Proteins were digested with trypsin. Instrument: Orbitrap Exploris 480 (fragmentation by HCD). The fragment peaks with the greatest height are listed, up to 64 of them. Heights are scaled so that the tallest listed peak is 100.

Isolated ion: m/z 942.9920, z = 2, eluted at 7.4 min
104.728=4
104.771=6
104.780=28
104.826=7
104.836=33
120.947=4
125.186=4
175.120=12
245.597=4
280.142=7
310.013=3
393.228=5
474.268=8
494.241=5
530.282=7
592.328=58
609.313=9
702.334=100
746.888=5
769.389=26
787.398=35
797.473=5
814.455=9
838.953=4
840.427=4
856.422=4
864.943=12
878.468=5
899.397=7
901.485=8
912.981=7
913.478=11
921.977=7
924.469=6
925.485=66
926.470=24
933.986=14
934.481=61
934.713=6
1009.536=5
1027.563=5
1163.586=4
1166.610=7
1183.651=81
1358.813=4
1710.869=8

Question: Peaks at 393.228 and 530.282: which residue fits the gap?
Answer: The observed gap, 137.054, agrees with the residue mass of histidine (H), 137.059.

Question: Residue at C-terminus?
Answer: Arginine (R)

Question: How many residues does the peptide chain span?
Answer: Residue count: 17.

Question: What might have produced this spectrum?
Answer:
* AHALHGDPAHRIPAHER 0.99

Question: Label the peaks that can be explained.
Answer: 175.120: y1, 280.142: b3, 393.228: b4, 530.282: b5, 592.328: y10^2+, 609.313: y5, 702.334: b7, 746.888: y13^2+, 933.986: parent-18^2+, 934.481: parent-17^2+, 1163.586: b11, 1183.651: y10, 1710.869: b16

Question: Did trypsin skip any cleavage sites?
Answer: Cleavage did not occur after R11; the total is 1.

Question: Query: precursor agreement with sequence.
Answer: Expected m/z 942.9880; deviation +4.2 ppm.